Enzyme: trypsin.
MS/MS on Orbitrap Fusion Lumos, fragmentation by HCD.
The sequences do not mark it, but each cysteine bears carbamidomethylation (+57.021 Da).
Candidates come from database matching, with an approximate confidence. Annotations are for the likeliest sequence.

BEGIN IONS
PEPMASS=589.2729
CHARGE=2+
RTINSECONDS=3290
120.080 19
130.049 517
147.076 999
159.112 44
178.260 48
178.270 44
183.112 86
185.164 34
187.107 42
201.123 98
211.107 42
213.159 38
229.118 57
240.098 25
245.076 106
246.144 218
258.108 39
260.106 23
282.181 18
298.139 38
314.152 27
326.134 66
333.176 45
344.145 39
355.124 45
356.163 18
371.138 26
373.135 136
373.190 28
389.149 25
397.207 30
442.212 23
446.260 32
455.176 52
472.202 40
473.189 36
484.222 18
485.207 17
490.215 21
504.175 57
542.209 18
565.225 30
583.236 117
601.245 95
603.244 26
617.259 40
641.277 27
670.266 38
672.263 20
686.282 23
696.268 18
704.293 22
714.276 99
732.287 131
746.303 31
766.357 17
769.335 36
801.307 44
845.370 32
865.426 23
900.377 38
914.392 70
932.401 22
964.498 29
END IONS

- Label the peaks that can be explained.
  130.049,y(1)-NH3
147.076,y(1)
159.112,int(SV-CO)
187.107,int(SV)
201.123,a(2)
211.107,b(2)-H2O
229.118,b(2)
240.098,int(EQ-H2O)
245.076,int(DE)
246.144,y(2)
258.108,int(EQ)
260.106,int(QM)
326.134,b(3)-H2O
333.176,y(3)
344.145,b(3)
355.124,int(DEQ-H2O)
371.138,int(EQM-H2O)
373.135,int(DEQ)
373.190,int(QML)
389.149,int(EQM)
446.260,y(4)
455.176,b(4)-H2O
472.202,int(VDEQ)
473.189,b(4)
504.175,int(DEQM)
583.236,b(5)-H2O
601.245,b(5)
704.293,a(6)
714.276,b(6)-H2O
732.287,b(6)
845.370,b(7)
914.392,b(8)-H2O
932.401,b(8)

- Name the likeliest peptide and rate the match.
  EVDEQMLSVQ
ID confidence: firm, 99%
Competing matches: none in contention

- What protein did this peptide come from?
  Tubulin beta chain (TUBB4A, A0A096NWZ7, Papio anubis), residues 325 to 334.

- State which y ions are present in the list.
  y1, y2, y3 and y4.